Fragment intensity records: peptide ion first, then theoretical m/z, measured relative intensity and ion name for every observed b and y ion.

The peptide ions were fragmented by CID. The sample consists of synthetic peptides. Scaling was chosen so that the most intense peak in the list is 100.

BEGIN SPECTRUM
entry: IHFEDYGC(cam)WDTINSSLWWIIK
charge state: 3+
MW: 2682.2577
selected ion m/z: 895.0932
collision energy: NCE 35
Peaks
251.1503 / 1% = b(2)
260.1969 / 5% = y(2)
280.1837 / 1% = y(4)++
373.2234 / 14% = y(5)++
373.2809 / 14% = y(3)
398.2187 / 3% = b(3)
403.1794 / 2% = b(6)++
473.2815 / 3% = y(7)++
527.2612 / 2% = b(4)
559.3602 / 47% = y(4)
573.8190 / 4% = y(9)++
604.7451 / 4% = b(9)++
630.3610 / 5% = y(10)++
642.2882 / 6% = b(5)
662.2586 / 8% = b(10)++
680.8848 / 4% = y(11)++
712.7824 / 27% = b(11)++
738.3983 / 3% = y(12)++
745.4396 / 49% = y(5)
769.3245 / 41% = b(12)++
805.3515 / 11% = b(6)
826.3459 / 33% = b(13)++
831.4379 / 22% = y(13)++
858.5236 / 22% = y(6)
862.3730 / 8% = b(7)
869.8619 / 20% = b(14)++
911.4532 / 1% = y(14)++
913.3779 / 6% = b(15)++
939.9640 / 1% = y(15)++
945.5557 / 36% = y(7)
969.9200 / 26% = b(16)++
1021.4957 / 3% = y(16)++
1022.4036 / 17% = b(8)
1032.5876 / 33% = y(8)
1062.9596 / 54% = b(17)++
1079.0092 / 3% = y(17)++
1143.5304 / 2% = y(18)++
1146.6306 / 100% = y(9)
1155.9993 / 42% = b(18)++
1208.4829 / 14% = b(9)
1212.5414 / 57% = b(19)++
1217.0646 / 6% = y(19)++
1259.7147 / 17% = y(10)
1269.0834 / 76% = b(20)++
1285.5941 / 5% = y(20)++
1323.5099 / 8% = b(10)
1360.7623 / 6% = y(11)
1424.5576 / 9% = b(11)
1475.7893 / 4% = y(12)
1537.6416 / 5% = b(12)
1651.6846 / 1% = b(13)
1661.8687 / 1% = y(13)
1738.7166 / 1% = b(14)
1825.7487 / 1% = b(15)
1938.8326 / 1% = b(16)
END SPECTRUM

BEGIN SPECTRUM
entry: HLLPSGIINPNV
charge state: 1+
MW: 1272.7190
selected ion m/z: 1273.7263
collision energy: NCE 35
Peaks
443.2249 / 3% = y(4)
461.2871 / 1% = b(4)
548.3191 / 1% = b(5)
556.3090 / 2% = y(5)
605.3406 / 7% = b(6)
669.3930 / 1% = y(6)
718.4246 / 23% = b(7)
726.4145 / 1% = y(7)
813.4465 / 1% = y(8)
831.5087 / 40% = b(8)
910.4993 / 57% = y(9)
945.5516 / 100% = b(9)
1023.5833 / 29% = y(10)
1042.6044 / 3% = b(10)
1136.6674 / 2% = y(11)
1156.6473 / 14% = b(11)
END SPECTRUM

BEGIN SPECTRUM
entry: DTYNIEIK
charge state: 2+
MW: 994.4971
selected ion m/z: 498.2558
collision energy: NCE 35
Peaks
147.1128 / 5% = y(1)
217.0819 / 29% = b(2)
260.1969 / 15% = y(2)
380.1452 / 4% = b(3)
389.2395 / 22% = y(3)
390.2185 / 11% = y(6)++
440.7424 / 7% = y(7)++
502.3235 / 1% = y(4)
607.2722 / 17% = b(5)
616.3665 / 37% = y(5)
736.3148 / 10% = b(6)
779.4298 / 100% = y(6)
849.3989 / 19% = b(7)
END SPECTRUM

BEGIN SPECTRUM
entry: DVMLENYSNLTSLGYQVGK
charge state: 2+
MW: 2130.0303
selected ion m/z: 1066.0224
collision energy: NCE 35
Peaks
303.2027 / 3% = y(3)
346.1431 / 3% = b(3)
431.2613 / 14% = y(4)
459.2272 / 7% = b(4)
476.7585 / 1% = y(9)++
533.3006 / 2% = y(10)++
588.2698 / 7% = b(5)
590.3220 / 2% = y(11)++
594.3246 / 16% = y(5)
651.3461 / 100% = y(6)
702.3127 / 6% = b(6)
715.3698 / 1% = y(13)++
764.4301 / 33% = y(7)
772.3912 / 4% = y(14)++
836.9125 / 6% = y(15)++
851.4622 / 68% = y(8)
893.4545 / 13% = y(16)++
952.4081 / 71% = b(8)
952.5098 / 71% = y(9)
958.9747 / 11% = y(17)++
1008.5090 / 9% = y(18)++
1066.4509 / 1% = b(9)
1179.5350 / 59% = b(10)
1179.6368 / 59% = y(11)
1266.6688 / 45% = y(12)
1280.5828 / 33% = b(11)
1367.6147 / 9% = b(12)
1429.7322 / 17% = y(13)
1480.6989 / 41% = b(13)
1537.7203 / 7% = b(14)
1543.7751 / 21% = y(14)
1672.8177 / 12% = y(15)
1700.7836 / 13% = b(15)
1785.9017 / 1% = y(16)
1828.8422 / 8% = b(16)
1927.9106 / 23% = b(17)
END SPECTRUM